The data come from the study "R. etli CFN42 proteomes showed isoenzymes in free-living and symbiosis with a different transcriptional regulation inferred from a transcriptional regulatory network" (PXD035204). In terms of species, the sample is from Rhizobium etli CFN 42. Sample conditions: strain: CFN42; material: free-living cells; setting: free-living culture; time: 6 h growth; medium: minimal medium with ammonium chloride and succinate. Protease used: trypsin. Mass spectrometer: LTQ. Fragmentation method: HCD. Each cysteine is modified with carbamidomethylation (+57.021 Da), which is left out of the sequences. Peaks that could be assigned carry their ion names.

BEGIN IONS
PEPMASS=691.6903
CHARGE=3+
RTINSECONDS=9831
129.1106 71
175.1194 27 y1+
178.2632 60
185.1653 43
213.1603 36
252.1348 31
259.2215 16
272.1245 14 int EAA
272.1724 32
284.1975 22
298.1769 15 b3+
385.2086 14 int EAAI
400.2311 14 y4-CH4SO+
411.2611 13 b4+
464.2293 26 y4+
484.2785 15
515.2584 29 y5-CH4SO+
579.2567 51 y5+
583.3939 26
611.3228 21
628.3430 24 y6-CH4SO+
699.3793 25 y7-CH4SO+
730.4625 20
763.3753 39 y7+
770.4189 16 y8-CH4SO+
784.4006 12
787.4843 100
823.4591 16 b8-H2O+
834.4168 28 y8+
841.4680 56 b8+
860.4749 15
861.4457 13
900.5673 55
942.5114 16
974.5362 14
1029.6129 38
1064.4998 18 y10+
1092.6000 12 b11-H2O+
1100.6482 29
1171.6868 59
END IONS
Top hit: SPLLSTLEPATEAAIDAAM[Oxidation]R [0.90]
Molecular formula: C88H149N23O32S | Calculated monoisotopic mass: 2072.0460 Da | Error: +1.5 ppm | Matched intensity: 37% | Backbone bonds with an ion: 9 of 19 | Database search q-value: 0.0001 | Protein: 4-hydroxy-tetrahydrodipicolinate synthase (dapAch2, Q2KAF2) | Position in protein: 269-288 | Taxon: Rhizobium etli | Measured neutral mass: 2072.049 Da